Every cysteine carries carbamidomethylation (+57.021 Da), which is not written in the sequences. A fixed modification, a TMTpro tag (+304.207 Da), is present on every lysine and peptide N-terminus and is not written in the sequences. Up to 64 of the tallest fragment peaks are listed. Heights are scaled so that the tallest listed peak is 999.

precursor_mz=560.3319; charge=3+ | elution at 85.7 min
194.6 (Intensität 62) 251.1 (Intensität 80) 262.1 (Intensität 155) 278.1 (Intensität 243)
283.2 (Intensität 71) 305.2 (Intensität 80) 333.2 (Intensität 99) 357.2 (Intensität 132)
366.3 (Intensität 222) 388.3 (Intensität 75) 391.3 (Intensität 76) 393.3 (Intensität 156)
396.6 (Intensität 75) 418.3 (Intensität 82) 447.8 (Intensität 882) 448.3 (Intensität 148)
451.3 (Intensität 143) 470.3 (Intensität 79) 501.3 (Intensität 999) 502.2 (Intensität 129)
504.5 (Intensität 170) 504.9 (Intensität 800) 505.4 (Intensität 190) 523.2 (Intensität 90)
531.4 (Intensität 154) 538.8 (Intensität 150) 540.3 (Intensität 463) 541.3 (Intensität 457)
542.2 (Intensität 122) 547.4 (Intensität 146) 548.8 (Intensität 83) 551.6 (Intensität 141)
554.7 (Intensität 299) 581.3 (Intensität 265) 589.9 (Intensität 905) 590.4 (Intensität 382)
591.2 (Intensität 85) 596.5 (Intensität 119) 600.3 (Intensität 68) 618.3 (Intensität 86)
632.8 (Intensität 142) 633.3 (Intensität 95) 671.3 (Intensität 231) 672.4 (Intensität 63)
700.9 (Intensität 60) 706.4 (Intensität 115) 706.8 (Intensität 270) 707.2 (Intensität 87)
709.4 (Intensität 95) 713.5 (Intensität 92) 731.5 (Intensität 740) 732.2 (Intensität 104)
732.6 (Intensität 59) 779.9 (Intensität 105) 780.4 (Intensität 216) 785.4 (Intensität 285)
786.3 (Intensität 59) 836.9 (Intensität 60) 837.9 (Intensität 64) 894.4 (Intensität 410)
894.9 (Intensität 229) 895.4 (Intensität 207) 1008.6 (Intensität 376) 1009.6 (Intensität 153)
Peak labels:
501.3	y5
589.9	b8++
447.8	b5++
504.9	b6++
731.5	b4
894.4	b5
1008.6	b6
785.4	y8
671.3	y7
393.3	y8++
262.1	y2
531.4	b2 or y10++
1009.6	b6 13C
502.2	y5 13C
333.2	y3
709.4	b11++
713.5	b4-H2O
618.3	b3
418.3	b1
251.1	y5++
600.3	b3-H2O
672.4	y7 13C
786.3	y8 13C
ID: IISLYNIGPAASR
Chance of being right: 0.99
Modified residues: only the fixed ones
Chemical formula: C70[13C]7H128N18[15N]2O21
Calculated monoisotopic mass: 1677.9738 Da
Precursor error: +0.0 ppm
Bond coverage: 8 of 12
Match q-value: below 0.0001
Protein's organism: Streptomyces formicae
Neutral mass: 1677.974 Da
Residues the ladder does not order: I2-S3, I7-G8, P9-A10, S12-R13

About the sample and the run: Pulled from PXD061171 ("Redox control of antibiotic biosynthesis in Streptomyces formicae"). Source organism: Streptomyces formicae. Conditions of this sample: material: whole-cell biomass; medium: SFM agar; time: 5 days growth. Digested with trypsin. Spectra were acquired by CID fragmentation; the instrument was Orbitrap Eclipse. Expect fragment mass errors of up to 0.5 m/z.